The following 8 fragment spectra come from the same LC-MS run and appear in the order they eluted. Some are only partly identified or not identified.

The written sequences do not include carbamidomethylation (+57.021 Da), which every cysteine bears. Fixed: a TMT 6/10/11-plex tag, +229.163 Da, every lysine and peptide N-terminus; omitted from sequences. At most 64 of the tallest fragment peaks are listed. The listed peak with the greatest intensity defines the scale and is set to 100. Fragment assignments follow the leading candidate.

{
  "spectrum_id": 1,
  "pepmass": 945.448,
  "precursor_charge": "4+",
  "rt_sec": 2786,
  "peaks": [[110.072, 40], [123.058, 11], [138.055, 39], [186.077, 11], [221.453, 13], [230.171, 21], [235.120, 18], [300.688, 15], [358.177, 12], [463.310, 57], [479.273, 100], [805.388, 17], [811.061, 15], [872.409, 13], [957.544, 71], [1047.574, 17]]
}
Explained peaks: Imm-H 110.072 | intact tag 230.171 | internal-PH 235.120 | y3^2+ 300.688 | internal-PPY 358.177 | y2 463.310 | y6^2+ 479.273 | y6 957.544 | b5 1047.574
Top hit: EKDTDSTGS[+79.9663]PDRDGM[+15.9949]QPSPHEPPYHSK - 25%; else EKDTDSTGSPDRDGM[+15.9949]QPS[+79.9663]PHEPPYHSK - 25%; else EKDTDS[+79.9663]TGSPDRDGM[+15.9949]QPSPHEPPYHSK - 5%; else none of these - 45%
The peaks do not settle the modification site.

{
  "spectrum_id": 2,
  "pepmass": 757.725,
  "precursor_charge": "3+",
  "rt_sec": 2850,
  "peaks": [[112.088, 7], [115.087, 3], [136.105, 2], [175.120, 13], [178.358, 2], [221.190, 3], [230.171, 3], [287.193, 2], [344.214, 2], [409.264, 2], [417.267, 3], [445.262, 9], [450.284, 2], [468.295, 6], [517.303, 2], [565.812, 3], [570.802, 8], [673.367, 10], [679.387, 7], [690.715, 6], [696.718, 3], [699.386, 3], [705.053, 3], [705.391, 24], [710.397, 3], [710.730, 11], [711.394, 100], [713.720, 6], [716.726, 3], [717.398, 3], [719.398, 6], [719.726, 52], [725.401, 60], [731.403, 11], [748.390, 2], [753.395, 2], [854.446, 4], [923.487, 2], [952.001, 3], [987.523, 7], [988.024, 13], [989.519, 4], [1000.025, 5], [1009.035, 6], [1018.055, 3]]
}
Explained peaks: Imm-R-NH3 112.088 | y1 175.120 | intact tag 230.171 | b1 287.193 | b2 344.214 | a3 417.267 | b3 445.262 | y4-H2O 450.284 | y4 468.295 | y9^2+ 517.303 | b11-H3PO4^2+ 570.802 | y6 679.387
Top hit: GGTPAGSTRGS[+79.9663]PTRPNPPVR - 70%; else GGTPAGS[+79.9663]TRGSPTRPNPPVR - 10%; else GGTPAGST[+79.9663]RGSPTRPNPPVR - 5%
The peaks do not settle the modification site.

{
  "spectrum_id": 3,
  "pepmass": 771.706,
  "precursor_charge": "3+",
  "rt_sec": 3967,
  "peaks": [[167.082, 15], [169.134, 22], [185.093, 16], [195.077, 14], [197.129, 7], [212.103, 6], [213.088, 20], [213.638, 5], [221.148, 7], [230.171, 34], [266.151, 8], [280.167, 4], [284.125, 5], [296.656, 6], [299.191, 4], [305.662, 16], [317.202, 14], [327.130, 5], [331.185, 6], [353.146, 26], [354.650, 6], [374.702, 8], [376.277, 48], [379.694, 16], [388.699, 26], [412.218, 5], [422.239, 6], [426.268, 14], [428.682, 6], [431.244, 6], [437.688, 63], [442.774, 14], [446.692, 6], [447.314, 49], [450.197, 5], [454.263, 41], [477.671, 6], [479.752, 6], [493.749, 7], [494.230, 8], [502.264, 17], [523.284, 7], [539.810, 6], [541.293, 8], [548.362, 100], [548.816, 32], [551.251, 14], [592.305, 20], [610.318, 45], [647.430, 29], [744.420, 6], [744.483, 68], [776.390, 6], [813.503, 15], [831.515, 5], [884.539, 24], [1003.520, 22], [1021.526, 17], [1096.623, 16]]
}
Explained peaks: internal-PS-H2O 167.082 | internal-PV-CO 169.134 | internal-PS 185.093 | internal-PV 197.129 | internal-NP 212.103 | internal-PD 213.088 | intact tag 230.171 | internal-PDA 284.125 | b4-H3PO4^2+ 305.662 | b1 317.202 | internal-NPD 327.130 | b4^2+ 354.650 | y1 376.277 | internal-PSLN 412.218 | a2 426.268 | b6-H2O^2+ 437.688 | y7-H3PO4^2+ 442.774 | b6^2+ 446.692 | y2 447.314 | b2 454.263 | b7-H2O^2+ 494.230 | b3-H2O 523.284 | b3 541.293 | y3 548.362 | y9-H3PO4^2+ 548.816 | b8-H2O^2+ 551.251 | b4-H3PO4 610.318 | y4 647.430 | y5 744.483 | y6-H3PO4 813.503 | y7-H3PO4 884.539 | b8-H3PO4 1021.526 | y9-H3PO4 1096.623
Top hit: SHSS[+79.9663]PSLNPDAS[+79.9663]PVTAK - 90%
Bonds covered: 10 of 16

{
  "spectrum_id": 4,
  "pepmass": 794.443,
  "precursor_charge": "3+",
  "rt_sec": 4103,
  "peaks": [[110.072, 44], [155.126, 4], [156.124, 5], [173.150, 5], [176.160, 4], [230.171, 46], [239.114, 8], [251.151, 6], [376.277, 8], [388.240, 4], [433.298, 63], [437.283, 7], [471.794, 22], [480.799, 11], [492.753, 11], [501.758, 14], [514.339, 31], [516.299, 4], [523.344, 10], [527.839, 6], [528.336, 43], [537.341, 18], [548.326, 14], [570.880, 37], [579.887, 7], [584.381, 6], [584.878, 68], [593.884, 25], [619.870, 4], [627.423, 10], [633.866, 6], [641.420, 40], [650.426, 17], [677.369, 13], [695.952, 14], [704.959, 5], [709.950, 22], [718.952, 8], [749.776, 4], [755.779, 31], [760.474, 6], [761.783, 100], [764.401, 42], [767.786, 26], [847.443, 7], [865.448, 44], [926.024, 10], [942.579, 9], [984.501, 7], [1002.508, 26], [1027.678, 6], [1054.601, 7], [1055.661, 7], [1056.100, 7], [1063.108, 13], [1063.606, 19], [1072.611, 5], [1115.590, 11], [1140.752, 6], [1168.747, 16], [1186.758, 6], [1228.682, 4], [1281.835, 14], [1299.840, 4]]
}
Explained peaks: Imm-H 110.072 | intact tag 230.171 | internal-HT 239.114 | internal-IH 251.151 | y1 376.277 | b2 388.240 | y2 433.298 | b4^2+ 437.283 | b5-H3PO4^2+ 471.794 | y7-H2O^2+ 492.753 | y7^2+ 501.758 | b3 516.299 | b6-H3PO4^2+ 528.336 | y3 548.326 | b7-H3PO4^2+ 584.878 | b7^2+ 633.866 | b8-H3PO4^2+ 641.420 | y4 677.369 | b9-H3PO4^2+ 709.950 | b10-H3PO4^2+ 760.474 | precursor-H3PO4^3+ 761.783 | y5 764.401 | y6-H2O 847.443 | y6 865.448 | b13-H3PO4^2+ 926.024 | b5-H3PO4 942.579 | y7-H2O 984.501 | y7 1002.508 | b6-H3PO4 1055.661 | y8 1115.590 | b7-H3PO4 1168.747 | y9 1228.682 | b8-H3PO4 1281.835
Top hit: GTQKS[+79.9663]IIIHTSEDGK - 99%
Bonds covered: 12 of 14

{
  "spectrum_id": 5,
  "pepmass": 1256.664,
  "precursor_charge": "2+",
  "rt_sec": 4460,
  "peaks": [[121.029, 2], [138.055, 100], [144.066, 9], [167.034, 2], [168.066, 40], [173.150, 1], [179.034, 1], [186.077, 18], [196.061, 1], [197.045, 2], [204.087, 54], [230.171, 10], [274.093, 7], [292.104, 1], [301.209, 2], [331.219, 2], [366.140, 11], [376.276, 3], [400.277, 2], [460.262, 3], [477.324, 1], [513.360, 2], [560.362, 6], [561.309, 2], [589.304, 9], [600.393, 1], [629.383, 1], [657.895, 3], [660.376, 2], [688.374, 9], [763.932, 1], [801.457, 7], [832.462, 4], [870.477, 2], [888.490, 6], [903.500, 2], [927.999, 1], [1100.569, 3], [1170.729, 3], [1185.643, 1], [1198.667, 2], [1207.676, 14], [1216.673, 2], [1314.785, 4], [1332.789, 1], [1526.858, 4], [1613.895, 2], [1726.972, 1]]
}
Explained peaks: intact tag 230.171 | b1 331.219 | y1 376.276 | b2 460.262 | y3 560.362 | a3 561.309 | b3 589.304 | y4-H3PO4 629.383 | y9-H3PO4^2+ 657.895 | a4 660.376 | b4 688.374 | y11-H3PO4^2+ 763.932 | b5 801.457 | b6-H2O 870.477 | b6 888.490 | b14-H3PO4^2+ 927.999 | b8 1100.569 | y7-H3PO4 1170.729 | precursor-H3PO4^2+ 1207.676 | y9-H3PO4 1314.785 | y11-H3PO4 1526.858 | y12-H3PO4 1613.895 | y13-H3PO4 1726.972
Top hit: TEEVLSPDGSPSKS[+79.9663]PSK - 80%; else TEEVLSPDGS[+79.9663]PSKSPSK - 15%
The peaks do not settle the modification site.

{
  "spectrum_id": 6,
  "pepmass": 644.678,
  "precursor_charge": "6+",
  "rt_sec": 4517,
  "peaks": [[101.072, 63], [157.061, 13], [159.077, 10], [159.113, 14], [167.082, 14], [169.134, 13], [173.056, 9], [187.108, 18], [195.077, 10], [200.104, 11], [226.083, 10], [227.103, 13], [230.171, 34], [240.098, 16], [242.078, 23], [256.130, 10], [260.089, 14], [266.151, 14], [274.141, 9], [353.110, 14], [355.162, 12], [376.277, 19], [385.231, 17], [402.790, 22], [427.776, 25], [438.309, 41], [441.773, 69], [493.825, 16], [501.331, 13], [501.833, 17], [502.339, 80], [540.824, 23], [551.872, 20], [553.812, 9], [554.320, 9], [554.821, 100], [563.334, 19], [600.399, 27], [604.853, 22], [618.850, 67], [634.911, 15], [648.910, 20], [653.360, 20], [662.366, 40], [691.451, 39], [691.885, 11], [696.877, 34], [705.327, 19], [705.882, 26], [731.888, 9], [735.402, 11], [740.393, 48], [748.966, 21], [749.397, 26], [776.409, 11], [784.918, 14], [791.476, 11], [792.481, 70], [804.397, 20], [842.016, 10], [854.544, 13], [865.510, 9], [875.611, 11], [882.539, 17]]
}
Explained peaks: Imm-Q 101.072 | internal-SA 159.077 | internal-SV-CO 159.113 | internal-SV 187.108 | internal-AQ 200.104 | internal-PE 227.103 | intact tag 230.171 | internal-SVS-H2O 256.130 | internal-SVS 274.141 | internal-PEQ 355.162 | y1 376.277 | b5^2+ 385.231 | y3^2+ 402.790 | y4^2+ 438.309 | b6^2+ 441.773 | y5-NH3^2+ 493.825 | y5^2+ 502.339 | y6^2+ 551.872 | b8^2+ 554.821 | y7^2+ 600.399 | b9^2+ 618.850 | y8-H3PO4^2+ 634.911 | b10-H2O^2+ 653.360 | b10^2+ 662.366 | y9-H3PO4^2+ 691.451 | b11-H2O^2+ 696.877 | b11^2+ 705.882 | b12-H2O^2+ 740.393 | y10-H3PO4^2+ 748.966 | b12^2+ 749.397 | b13-NH3^2+ 776.409 | b13^2+ 784.918 | y11-H3PO4^2+ 792.481 | y12-H3PO4^2+ 842.016 | a6 854.544 | b6-NH3 865.510 | y4 875.611 | b6 882.539
Top hit: ARPSQLPEQSSSAQQNGSVSDIS[+79.9663]PVQAAKK - 99%
Bonds covered: 14 of 29

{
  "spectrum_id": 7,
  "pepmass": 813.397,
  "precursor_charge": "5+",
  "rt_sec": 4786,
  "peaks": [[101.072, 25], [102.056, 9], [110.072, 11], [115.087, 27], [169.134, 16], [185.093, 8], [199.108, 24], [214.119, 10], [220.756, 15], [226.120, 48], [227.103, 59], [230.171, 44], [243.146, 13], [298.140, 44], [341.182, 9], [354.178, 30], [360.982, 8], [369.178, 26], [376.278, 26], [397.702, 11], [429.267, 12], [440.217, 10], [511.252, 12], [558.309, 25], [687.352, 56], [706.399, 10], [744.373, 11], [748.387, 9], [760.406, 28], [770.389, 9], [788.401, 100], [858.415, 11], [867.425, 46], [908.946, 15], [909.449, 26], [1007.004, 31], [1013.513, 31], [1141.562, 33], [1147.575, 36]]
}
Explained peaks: Imm-Q 101.072 | Imm-E 102.056 | Imm-H 110.072 | internal-TP 199.108 | internal-AAA 214.119 | internal-PQ 226.120 | internal-PE 227.103 | intact tag 230.171 | internal-PEA 298.140 | internal-PQQ 354.178 | internal-PEAA 369.178 | y1 376.278 | b2 429.267 | internal-PEAAA 440.217 | internal-PEAAAA 511.252 | b3 558.309 | b4 687.352 | y4 706.399 | a5 760.406 | b5-H2O 770.389 | b5 788.401 | y14-H2O^2+ 858.415 | y14^2+ 867.425 | y15-H3PO4^2+ 908.946 | y15-H3PO4^2+ isotope 909.449 | y17-H3PO4^2+ 1007.004 | b7 1013.513 | b8 1141.562 | y8 1147.575
Top hit: AQEETPQQPEAAAAVTTPVT[+79.9663]PAGHSHPETNSNEK - 85%; else none of these - 15%
Bonds covered: 10 of 33

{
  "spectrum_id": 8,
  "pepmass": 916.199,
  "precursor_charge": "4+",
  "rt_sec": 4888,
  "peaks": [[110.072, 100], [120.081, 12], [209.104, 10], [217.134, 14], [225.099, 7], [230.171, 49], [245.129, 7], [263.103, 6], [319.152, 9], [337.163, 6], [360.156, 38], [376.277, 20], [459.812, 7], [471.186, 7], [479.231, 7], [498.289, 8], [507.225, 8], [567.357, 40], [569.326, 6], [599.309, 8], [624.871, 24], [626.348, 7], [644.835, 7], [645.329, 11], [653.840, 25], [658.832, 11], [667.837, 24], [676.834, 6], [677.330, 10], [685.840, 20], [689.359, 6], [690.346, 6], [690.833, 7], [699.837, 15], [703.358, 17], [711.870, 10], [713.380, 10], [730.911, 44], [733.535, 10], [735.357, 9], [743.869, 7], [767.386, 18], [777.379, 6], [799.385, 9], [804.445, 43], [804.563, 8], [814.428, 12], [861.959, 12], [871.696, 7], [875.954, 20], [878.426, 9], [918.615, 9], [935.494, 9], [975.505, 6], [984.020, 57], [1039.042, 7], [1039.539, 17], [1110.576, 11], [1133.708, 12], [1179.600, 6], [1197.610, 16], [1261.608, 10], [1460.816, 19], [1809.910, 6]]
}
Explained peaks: Imm-H 110.072 | Imm-F 120.081 | internal-HA 209.104 | internal-PF-CO 217.134 | intact tag 230.171 | internal-PF 245.129 | internal-FD 263.103 | internal-HAQ 337.163 | internal-PFD 360.156 | y1 376.277 | y4^2+ 459.812 | b3-CH4SO 498.289 | internal-PFDF 507.225 | y6^2+ 567.357 | b4-CH4SO 569.326 | y7^2+ 624.871 | b5-CH4SO 626.348 | b5 690.346 | b12-H3PO4^2+ 699.837 | b6-CH4SO 713.380 | y9^2+ 730.911 | y2 733.535 | b13-H3PO4^2+ 735.357 | b6 777.379 | b14-H3PO4^2+ 799.385 | y10^2+ 804.445 | b7-CH4SO 814.428 | y11^2+ 861.959 | b7 878.426 | y4 918.615 | y12^2+ 935.494 | y13-NH3^2+ 975.505 | y13^2+ 984.020 | y14-H2O^2+ 1039.042 | y14-NH3^2+ 1039.539 | y6 1133.708 | b11-H3PO4 1261.608 | y9 1460.816
Top hit: M[+15.9949]GQAGSTISNS[+79.9663]HAQPFDFPDDSQNAKK - 45%; else M[+15.9949]GQAGSTIS[+79.9663]NSHAQPFDFPDDSQNAKK - 45%
The peaks do not settle the modification site.

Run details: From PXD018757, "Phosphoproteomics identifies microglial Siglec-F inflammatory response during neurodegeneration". The sample originates from Mus musculus. Conditions of this sample: method: TMT labelled, phosphopeptide enrichment, LC-MS/MS. Proteins were digested with trypsin. Tandem mass spectra were obtained by HCD.